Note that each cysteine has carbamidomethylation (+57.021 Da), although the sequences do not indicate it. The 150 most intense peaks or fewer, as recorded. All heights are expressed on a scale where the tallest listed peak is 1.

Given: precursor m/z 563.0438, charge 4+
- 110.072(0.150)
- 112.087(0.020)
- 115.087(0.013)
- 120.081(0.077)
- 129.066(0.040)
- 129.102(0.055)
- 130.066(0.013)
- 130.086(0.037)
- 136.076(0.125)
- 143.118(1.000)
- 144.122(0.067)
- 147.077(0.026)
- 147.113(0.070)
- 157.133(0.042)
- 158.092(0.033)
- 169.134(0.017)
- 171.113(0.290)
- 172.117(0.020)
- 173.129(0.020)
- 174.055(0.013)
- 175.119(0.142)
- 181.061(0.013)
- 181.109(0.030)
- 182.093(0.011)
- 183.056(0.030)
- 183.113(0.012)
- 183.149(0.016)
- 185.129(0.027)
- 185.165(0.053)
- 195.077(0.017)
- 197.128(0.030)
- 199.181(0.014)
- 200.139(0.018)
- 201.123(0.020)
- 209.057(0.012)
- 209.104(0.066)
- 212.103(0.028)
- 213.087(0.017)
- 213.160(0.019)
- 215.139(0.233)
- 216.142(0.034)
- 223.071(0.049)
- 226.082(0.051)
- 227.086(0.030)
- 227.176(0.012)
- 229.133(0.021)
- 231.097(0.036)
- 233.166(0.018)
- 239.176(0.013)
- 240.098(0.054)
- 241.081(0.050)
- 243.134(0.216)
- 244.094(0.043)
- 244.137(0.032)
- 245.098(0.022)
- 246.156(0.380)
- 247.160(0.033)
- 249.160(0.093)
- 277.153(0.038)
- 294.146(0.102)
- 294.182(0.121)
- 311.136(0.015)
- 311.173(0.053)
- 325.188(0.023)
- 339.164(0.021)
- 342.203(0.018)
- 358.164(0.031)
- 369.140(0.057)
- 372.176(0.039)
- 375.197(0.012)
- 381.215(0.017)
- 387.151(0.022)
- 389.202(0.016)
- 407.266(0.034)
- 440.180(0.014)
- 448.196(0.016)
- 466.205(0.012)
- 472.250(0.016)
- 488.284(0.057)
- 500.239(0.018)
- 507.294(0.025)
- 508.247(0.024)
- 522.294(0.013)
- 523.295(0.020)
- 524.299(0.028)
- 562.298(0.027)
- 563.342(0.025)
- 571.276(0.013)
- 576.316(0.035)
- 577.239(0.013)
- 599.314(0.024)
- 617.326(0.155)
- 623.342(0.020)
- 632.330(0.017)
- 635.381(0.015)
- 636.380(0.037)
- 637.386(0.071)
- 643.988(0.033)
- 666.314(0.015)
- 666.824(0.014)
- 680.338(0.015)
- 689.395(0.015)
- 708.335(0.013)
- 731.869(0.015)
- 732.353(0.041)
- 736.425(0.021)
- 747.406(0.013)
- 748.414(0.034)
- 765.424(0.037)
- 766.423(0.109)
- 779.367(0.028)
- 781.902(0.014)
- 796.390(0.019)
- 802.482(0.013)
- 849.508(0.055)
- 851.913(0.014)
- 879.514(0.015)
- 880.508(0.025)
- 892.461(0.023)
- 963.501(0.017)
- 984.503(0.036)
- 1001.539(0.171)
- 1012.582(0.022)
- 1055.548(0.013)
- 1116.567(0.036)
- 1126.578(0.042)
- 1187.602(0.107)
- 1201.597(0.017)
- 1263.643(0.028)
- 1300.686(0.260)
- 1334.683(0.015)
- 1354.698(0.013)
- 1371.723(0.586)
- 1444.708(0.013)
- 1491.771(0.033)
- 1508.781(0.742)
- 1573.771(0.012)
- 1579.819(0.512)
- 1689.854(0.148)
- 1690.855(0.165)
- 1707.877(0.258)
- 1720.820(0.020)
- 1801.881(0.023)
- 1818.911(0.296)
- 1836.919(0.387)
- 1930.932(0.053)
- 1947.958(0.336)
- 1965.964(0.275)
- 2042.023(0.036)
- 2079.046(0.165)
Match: AVLEEQAHALADRLDELEAR (high, 99%)
Precursor mass error: +0.6 ppm; Share of listed intensity explained: 73%; Backbone bonds with an ion: 17 of 19; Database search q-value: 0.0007; Residues whose order the peaks leave open: A1-V2, R13-L14
Assigned peaks:
143.118,a2
1508.781,y13
1371.723,y12
1579.819,y14
1836.919,y16
246.156,y2
1947.958,y17-H2O
1818.911,y16-H2O
171.113,b2
1965.964,y17
1300.686,y11
1707.877,y15
215.139,int. LE-CO
243.134,int. LE
1001.539,y8
2079.046,y18
1690.855,y15-H2O isotope
617.326,y5
110.072,imm(H)
1689.854,y15-H2O
175.119,y1
1187.602,y10
144.122,a2 isotope
209.104,int. AH
488.284,y4
369.140,int. EEQ-H2O
185.165,int. VL-CO
157.133,int. AL-CO
732.353,y6
372.176,int. LEE
984.503,y8-NH3
1116.567,y9
216.142,int. LE-CO isotope
158.092,y1-NH3
247.160,y2 isotope
244.137,int. LE isotope
358.164,y6-NH3 2+
181.109,int. AH-CO
185.129,int. AL
599.314,y5-H2O
387.151,int. EEQ
229.133,y2-NH3
112.087,imm(R-NH3)
172.117,b2 isotope
213.160,int. VL
342.203,int. VLE
781.902,y14-NH3 2+
1354.698,y12-NH3
466.205,int. EQAH
375.197,y3

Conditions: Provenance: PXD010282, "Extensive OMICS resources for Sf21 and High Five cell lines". The study's record names Spodoptera frugiperda and Trichoplusia ni. Conditions of this sample: strain: Sf21; material: cells; extract: tryptic peptides, high pH reversed-phase prefractionated; method: MaxQuant Andromeda peak list, HCD FTMS. The protein sample was treated with trypsin for digestion. The software merged each recognised isotope cluster into one peak at charge 1.